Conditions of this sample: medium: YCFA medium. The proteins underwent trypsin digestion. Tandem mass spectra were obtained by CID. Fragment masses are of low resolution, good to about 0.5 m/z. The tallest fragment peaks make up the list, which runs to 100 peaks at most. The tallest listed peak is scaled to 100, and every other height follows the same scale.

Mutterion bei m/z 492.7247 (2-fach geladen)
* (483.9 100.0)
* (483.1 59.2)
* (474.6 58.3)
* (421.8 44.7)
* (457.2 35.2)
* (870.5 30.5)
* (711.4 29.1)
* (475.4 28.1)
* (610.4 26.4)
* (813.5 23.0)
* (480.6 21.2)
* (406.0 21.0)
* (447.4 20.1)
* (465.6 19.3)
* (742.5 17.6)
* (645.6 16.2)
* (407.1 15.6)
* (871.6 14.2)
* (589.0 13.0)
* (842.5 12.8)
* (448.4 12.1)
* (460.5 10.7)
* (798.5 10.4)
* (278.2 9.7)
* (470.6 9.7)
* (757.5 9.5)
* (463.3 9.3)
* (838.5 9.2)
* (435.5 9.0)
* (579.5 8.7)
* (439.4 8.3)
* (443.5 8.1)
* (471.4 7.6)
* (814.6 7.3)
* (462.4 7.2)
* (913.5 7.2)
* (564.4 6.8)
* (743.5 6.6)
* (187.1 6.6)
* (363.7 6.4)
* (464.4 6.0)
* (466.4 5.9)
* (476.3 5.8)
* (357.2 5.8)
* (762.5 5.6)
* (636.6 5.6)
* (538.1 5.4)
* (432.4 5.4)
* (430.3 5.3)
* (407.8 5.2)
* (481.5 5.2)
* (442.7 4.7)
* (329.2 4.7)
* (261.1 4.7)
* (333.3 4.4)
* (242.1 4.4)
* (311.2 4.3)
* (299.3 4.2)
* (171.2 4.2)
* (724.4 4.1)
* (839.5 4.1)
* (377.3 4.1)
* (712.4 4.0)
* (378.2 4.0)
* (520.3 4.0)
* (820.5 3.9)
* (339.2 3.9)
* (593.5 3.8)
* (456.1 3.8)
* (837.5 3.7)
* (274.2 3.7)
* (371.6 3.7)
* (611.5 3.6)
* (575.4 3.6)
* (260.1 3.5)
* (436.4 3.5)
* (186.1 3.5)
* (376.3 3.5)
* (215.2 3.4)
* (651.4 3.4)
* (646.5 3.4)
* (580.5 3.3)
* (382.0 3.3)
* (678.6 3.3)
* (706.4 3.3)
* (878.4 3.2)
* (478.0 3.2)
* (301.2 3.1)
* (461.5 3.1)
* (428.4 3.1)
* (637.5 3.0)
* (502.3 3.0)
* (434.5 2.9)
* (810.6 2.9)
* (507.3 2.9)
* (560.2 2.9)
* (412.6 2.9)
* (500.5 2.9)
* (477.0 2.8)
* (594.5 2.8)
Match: AN[Deamidated]STYWNK [very high, 99%]
Matched intensity: 28%; Bond coverage: 7 of 7; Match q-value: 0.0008; Protein's organism: Butyrivibrio fibrisolvens; Neutral mass: 983.435 Da
Interpreted peaks: parent-18^2 (483.9); y7^2 (457.2); y5 (711.4); y4 (610.4); y3 (447.4); y6 (798.5); b7 (838.5); y7 (913.5); b2 (187.1); b4-18 (357.2); y2 (261.1); b6 (724.4); b7 isotope (839.5); y5 isotope (712.4); b5-18 (520.3); b3 (274.2); y4 isotope (611.5); b6-18 (706.4)